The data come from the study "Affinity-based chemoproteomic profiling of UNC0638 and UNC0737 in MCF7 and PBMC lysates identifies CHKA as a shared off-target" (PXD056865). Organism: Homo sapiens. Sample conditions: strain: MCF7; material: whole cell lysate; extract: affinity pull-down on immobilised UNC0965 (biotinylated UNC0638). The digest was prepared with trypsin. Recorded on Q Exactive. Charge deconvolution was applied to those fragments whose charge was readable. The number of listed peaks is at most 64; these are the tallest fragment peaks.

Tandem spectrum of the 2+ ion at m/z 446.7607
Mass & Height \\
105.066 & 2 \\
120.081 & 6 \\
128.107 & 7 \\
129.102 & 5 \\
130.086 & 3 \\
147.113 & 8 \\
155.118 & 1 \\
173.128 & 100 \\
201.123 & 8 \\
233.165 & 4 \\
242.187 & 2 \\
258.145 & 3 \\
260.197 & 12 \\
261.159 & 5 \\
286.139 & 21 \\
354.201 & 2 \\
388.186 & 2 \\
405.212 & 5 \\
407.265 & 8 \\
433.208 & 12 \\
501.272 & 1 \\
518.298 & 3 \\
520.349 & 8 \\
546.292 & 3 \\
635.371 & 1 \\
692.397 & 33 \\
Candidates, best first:
* SIGDIFLK (confidence 99%)
PTMs: none
Molecular formula: C42H69N9O12
Calculated mass: 891.5066 Da
Mass error: +0.3 ppm
Cleavages seen: 6 of 7
Peak annotations: y1 (147.113); y2 (260.197); y3 (407.265); y4 (520.349); y5 (635.371); y6 (692.397); b2 (201.123); b3 (258.145); y1-18 (129.102); y1-17 (130.086); y2-18 (242.187); a2 (173.128); int IF-28 (233.165); int IF (261.159); int IGD (286.139); int GDIF (433.208); immonium F (120.081)